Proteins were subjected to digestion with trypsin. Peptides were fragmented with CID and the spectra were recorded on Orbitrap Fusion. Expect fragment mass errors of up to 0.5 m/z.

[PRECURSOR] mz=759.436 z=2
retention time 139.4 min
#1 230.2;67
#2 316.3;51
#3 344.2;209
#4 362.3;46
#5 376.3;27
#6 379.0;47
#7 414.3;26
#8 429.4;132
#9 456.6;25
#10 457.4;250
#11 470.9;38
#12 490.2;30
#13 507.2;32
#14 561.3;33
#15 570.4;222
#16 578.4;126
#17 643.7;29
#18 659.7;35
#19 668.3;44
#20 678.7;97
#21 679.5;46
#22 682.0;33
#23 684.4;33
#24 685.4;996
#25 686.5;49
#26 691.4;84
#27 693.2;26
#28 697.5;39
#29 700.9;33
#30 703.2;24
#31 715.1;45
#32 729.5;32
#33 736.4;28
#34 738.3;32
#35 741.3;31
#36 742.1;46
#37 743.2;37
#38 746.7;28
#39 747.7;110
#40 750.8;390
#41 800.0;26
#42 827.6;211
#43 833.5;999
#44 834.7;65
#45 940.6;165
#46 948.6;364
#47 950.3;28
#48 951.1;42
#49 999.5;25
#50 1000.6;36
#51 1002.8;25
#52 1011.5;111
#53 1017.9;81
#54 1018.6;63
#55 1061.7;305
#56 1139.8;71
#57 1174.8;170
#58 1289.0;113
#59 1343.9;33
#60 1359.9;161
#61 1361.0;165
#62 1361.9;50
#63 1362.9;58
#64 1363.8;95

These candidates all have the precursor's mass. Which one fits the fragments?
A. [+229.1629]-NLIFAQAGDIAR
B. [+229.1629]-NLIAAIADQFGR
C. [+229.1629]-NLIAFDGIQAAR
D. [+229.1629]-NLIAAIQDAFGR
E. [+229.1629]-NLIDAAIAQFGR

The answer is E, [+229.1629]-NLIDAAIAQFGR.

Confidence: 0.99
Peak labels:
316.3: a1
344.2: b1
362.3: y3-17
429.4: a2
457.4: b2
490.2: y4-17
507.2: y4
561.3: y5-17
570.4: b3
578.4: y5
685.4: b4
686.5: b4 13C
691.4: y6
750.8: parent-18^2
827.6: b6
833.5: y8
940.6: b7
948.6: y9
1011.5: b8
1061.7: y10
1139.8: b9
1174.8: y11
1343.9: b11